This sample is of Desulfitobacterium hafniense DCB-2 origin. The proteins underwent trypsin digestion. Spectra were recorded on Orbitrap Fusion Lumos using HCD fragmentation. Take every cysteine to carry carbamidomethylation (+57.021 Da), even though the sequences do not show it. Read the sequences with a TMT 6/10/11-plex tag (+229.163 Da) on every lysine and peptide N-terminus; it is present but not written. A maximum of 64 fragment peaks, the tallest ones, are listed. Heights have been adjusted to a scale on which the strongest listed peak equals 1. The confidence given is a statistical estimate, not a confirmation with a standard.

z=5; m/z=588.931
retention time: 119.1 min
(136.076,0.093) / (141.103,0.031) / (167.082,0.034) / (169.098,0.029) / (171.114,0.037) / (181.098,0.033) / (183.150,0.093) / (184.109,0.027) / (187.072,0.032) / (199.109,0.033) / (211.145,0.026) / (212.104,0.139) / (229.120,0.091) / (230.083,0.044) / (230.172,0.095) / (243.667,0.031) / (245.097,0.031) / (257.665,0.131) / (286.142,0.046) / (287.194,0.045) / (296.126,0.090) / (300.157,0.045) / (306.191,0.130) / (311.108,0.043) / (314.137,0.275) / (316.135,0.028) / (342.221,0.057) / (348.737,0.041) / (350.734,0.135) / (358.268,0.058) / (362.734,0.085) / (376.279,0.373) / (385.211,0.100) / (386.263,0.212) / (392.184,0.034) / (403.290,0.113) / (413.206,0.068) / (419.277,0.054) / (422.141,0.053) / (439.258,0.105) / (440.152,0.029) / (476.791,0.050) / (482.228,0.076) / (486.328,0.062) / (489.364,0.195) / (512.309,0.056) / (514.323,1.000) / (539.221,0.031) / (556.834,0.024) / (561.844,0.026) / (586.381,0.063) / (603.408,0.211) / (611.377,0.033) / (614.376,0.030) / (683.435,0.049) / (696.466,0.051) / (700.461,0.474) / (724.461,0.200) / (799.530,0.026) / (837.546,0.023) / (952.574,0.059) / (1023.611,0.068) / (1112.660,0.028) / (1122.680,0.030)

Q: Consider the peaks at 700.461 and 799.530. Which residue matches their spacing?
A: Observed 99.069, residue mass 99.068, matched to valine (V).

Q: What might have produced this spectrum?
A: GVQPLLDAVVEYM[Oxidation]PAPTDVPNIK
Assignment confidence: 0.99

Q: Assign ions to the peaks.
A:
- 376.279: y1
- 489.364: y2
- 603.408: y3
- 700.461: y4
- 350.734: y4²⁺
- 799.530: y5
- 1112.660: y8
- 556.834: y8²⁺
- 287.194: b1
- 386.263: b2
- 514.323: b3
- 611.377: b4
- 724.461: b5
- 837.546: b6
- 952.574: b7
- 1023.611: b8
- 1122.680: b9
- 586.381: y3-NH3
- 683.435: y4-NH3
- 342.221: y4-NH3²⁺
- 358.268: a2
- 486.328: a3
- 696.466: a5
- 141.103: int(PA-CO)
- 169.098: int(PA)
- 171.114: int(AV)
- 181.098: int(PT-H2O)
- 183.150: int(PL-CO)
- 184.109: int(PN-CO)
- 187.072: int(DA)
- 199.109: int(PT)
- 211.145: int(PL)
- 212.104: int(PN)
- 229.120: int(LD)
- 245.097: int(M[Oxidation]P)
- 286.142: int(DAV)
- 296.126: int(PTD-H2O)
- 300.157: int(LDA)
- 311.108: int(YM[Oxidation])
- 314.137: int(PTD)
- 316.135: int(M[Oxidation]PA)
- 385.211: int(DAVV)
- 392.184: int(VEY)
- 413.206: int(PTDV)
- 422.141: int(EYM[Oxidation]-H2O)
- 439.258: int(PLLD)
- 440.152: int(EYM[Oxidation])
- 482.228: int(PAPTD)
- 539.221: int(VEYM[Oxidation])
- 136.076: immonium Y
- 230.172: intact tag

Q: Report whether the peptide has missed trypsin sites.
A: No.